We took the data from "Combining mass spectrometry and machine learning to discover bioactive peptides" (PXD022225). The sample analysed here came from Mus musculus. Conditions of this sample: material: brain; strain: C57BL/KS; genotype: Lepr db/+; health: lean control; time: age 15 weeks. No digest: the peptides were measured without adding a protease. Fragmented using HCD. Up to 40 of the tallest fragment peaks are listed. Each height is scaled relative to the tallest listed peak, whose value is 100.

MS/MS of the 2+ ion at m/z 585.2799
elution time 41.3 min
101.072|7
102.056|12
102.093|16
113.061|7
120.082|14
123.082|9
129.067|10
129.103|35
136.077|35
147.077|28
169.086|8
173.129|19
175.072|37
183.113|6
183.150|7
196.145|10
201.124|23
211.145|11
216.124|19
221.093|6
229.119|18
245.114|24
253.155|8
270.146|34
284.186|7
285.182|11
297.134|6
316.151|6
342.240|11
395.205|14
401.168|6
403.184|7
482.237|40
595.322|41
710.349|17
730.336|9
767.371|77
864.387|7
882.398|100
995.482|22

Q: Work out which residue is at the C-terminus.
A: Tyrosine, i.e. Y.

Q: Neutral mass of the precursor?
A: 1168.545 Da, the result of (m/z minus 1.00728) times 2.

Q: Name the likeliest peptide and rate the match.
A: SSLDGDLSGRY
Reliability: near certain
Other contenders: -

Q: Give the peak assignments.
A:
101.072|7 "?"
102.056|12 "?"
102.093|16 "?"
113.061|7 "?"
120.082|14 "?"
123.082|9 "?"
129.067|10 "?"
129.103|35 "?"
136.077|35 "Y immonium"
147.077|28 "a2"
169.086|8 "?"
173.129|19 "int(SL-CO)"
175.072|37 "b2"
183.113|6 "int(SL-H2O)"
183.150|7 "?"
196.145|10 "?"
201.124|23 "int(SL)"
211.145|11 "?"
216.124|19 "?"
221.093|6 "?"
229.119|18 "int(LD)"
245.114|24 "?"
253.155|8 "?"
270.146|34 "b3-H2O"
284.186|7 "?"
285.182|11 "?"
297.134|6 "?"
316.151|6 "int(SLD)"
342.240|11 "?"
395.205|14 "y3"
401.168|6 "int(LDGD)"
403.184|7 "b4"
482.237|40 "y4"
595.322|41 "y5"
710.349|17 "y6"
730.336|9 "?"
767.371|77 "y7"
864.387|7 "y8-H2O"
882.398|100 "y8"
995.482|22 "y9"

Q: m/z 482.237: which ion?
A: That's y4 at m/z 482.237, in other words the last 4 residues (SGRY), charge 1+.